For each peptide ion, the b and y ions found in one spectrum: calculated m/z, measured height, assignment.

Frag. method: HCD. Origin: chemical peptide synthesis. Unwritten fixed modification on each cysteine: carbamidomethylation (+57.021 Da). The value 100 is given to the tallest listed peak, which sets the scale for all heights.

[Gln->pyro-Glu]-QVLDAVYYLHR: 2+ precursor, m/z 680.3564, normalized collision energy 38
175.119|50% y1
211.108|6% b2
312.178|28% y2
324.192|39% b3
376.198|4% y5^2
425.262|29% y3
425.732|2% y6^2
439.219|89% b4
510.256|30% b5
588.325|46% y4
609.324|6% b6
751.389|100% y5
850.457|37% y6
921.494|27% y7
1036.521|26% y8
1149.605|2% y9

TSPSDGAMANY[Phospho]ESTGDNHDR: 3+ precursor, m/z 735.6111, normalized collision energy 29
175.119|15% y1
189.087|37% b2
271.128|7% y4^2
290.146|4% y2
357.152|11% y6^2
407.676|15% y7^2
427.205|4% y3
451.192|22% y8^2
541.248|15% y4
656.275|4% y5
694.249|30% y11^2
713.296|37% y6
729.768|48% y12^2
795.288|41% y13^2
814.344|22% y7
830.807|7% y14^2
859.317|44% y15^2
901.376|41% y8
916.831|48% y16^2
960.347|70% y17^2
1008.873|100% y18^2
1030.418|22% y9
1273.448|11% y10
1387.491|11% y11
1458.528|11% y12

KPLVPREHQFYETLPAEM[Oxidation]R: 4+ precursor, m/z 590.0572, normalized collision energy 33
175.119|23% y1
226.155|6% b2
310.147|85% y5^2
322.154|8% y2
339.239|5% b3
362.545|4% b9^3
366.689|3% y6^2
411.568|6% b10^3
438.307|14% b4
451.197|7% y3
465.923|4% b11^3
479.285|9% b8^2
508.937|7% b12^3
522.234|21% y4
542.619|6% b13^3
543.314|21% b9^2
616.849|32% b10^2
619.287|100% y5
698.380|27% b11^2
732.371|4% y6
762.902|27% b12^2
813.425|19% b13^2
833.419|2% y7
869.967|2% b14^2
957.563|2% b8

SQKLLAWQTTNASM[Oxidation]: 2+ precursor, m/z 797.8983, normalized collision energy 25
166.053|100% y1
216.098|6% b2
253.085|30% y2
324.122|8% y3
344.193|4% b3
438.165|8% y4
457.277|8% b4
539.213|8% y5
570.361|17% b5
640.261|12% y6
641.398|16% b6
671.859|3% b12^2
768.319|13% y7
827.477|21% b7
954.399|13% y8
955.536|8% b8
1025.436|8% y9
1056.584|4% b9
1271.674|4% b11
1342.711|10% b12

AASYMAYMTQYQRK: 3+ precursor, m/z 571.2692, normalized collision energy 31
143.081|50% b2
147.113|14% y1
230.114|13% b3
303.214|7% y2
412.225|10% y6^2
431.272|9% y3
477.745|14% y7^2
559.277|40% y8^2
594.336|20% y4
594.795|74% y9^2
660.315|99% y10^2
722.394|21% y5
741.847|36% y11^2
785.363|100% y12^2
820.882|15% y13^2
823.442|45% y6
954.483|41% y7
1117.546|30% y8
1188.583|20% y9
1319.624|6% y10

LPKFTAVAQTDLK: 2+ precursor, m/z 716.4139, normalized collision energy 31
147.113|97% y1
211.144|26% b2
260.197|59% y2
339.239|26% b3
375.224|30% y3
476.271|12% y4
486.307|31% b4
611.346|52% y11^2
658.392|11% b6
659.872|100% y12^2
675.367|42% y6
757.461|20% b7
774.436|21% y7
845.473|39% y8
946.520|65% y9
1057.604|32% b10
1093.589|81% y10
1172.631|20% b11
1221.684|34% y11
1285.715|27% b12

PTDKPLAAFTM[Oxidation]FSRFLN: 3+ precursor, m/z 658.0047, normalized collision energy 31
133.061|77% y1
199.108|12% b2
246.145|13% y2
314.135|19% b3
362.205|10% b7^2
392.211|7% y6^2
397.724|30% b8^2
442.230|35% b4
465.729|9% y7^2
471.258|19% b9^2
516.253|20% y8^2
521.782|12% b10^2
549.314|15% y4
589.787|7% y9^2
595.300|10% b11^2
636.346|61% y5
723.404|23% b7
783.415|100% y6
790.401|25% b14^2
794.441|44% b8
863.935|33% b15^2
920.477|22% b16^2
930.450|51% y7
937.977|7% y16^2
941.509|28% b9
1031.498|33% y8
1042.557|6% b10
1178.566|12% y9

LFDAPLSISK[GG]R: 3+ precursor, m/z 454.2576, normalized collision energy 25
175.119|4% y1
252.648|3% y3^2
261.160|15% b2
309.190|10% y4^2
352.706|6% y5^2
376.187|9% b3
417.257|8% y2
447.224|18% b4
457.775|100% y7^2
493.293|17% y8^2
504.289|78% y3
544.277|21% b5
550.807|16% y9^2
617.373|31% y4
624.341|18% y10^2
657.361|7% b6
704.405|71% y5
744.393|8% b7
817.489|10% y6
914.542|14% y7
985.579|2% y8

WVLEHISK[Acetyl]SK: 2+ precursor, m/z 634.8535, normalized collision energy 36
147.113|34% y1
234.145|35% y2
286.155|67% b2
371.216|52% y6^2
399.239|12% b3
404.250|24% y3
435.738|4% y7^2
491.282|100% y4
492.280|34% y8^2
528.282|4% b4
541.814|13% y9^2
604.366|62% y5
665.341|13% b5
741.425|63% y6
865.457|5% b7
870.468|42% y7
983.552|79% y8

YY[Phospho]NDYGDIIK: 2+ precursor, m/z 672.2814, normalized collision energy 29
147.113|56% y1
260.197|44% y2
373.281|21% y3
407.100|77% b2
488.308|4% y4
521.143|12% b3
545.329|37% y5
636.170|33% b4
708.393|51% y6
823.420|44% y7
937.463|100% y8
971.282|23% b7
1084.366|8% b8
1180.492|55% y9

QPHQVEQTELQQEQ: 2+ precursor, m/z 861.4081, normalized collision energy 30
147.076|100% y1
276.119|39% y2
363.178|16% b3
404.178|36% y3
539.252|36% b9^2
595.794|14% b10^2
645.320|12% y5
748.852|12% y12^2
847.406|14% b7
1077.496|42% b9
1190.580|41% b10
1318.639|28% b11

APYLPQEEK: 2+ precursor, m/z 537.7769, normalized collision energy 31
147.113|3% y1
169.097|18% b2
276.155|4% y2
315.658|3% y5^2
332.160|16% b3
405.198|4% y3
445.245|7% b4
502.258|35% y8^2
533.257|3% y4
630.309|100% y5
743.393|29% y6
906.457|34% y7
1003.509|5% y8

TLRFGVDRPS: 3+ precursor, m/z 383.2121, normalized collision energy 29
203.103|12% y2
359.204|14% y3
371.240|3% b3
467.249|69% y8^2
474.231|38% y4
523.791|100% y9^2
573.299|7% y5
575.330|18% b5
630.321|8% y6
777.389|11% y7

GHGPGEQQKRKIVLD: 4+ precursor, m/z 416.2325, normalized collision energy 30
134.045|68% y1
195.088|100% b2
247.129|13% y2
252.109|32% b3
268.117|4% b6^2
332.146|2% b7^2
349.162|3% b4
406.183|20% b5
439.578|4% b12^3
470.940|10% y12^3
472.600|29% b13^3
489.947|18% y13^3
500.319|7% y8^2
510.295|17% b14^3
535.226|10% b6
564.348|10% y9^2
628.870|5% y10^2
657.380|21% y11^2
708.397|3% b13^2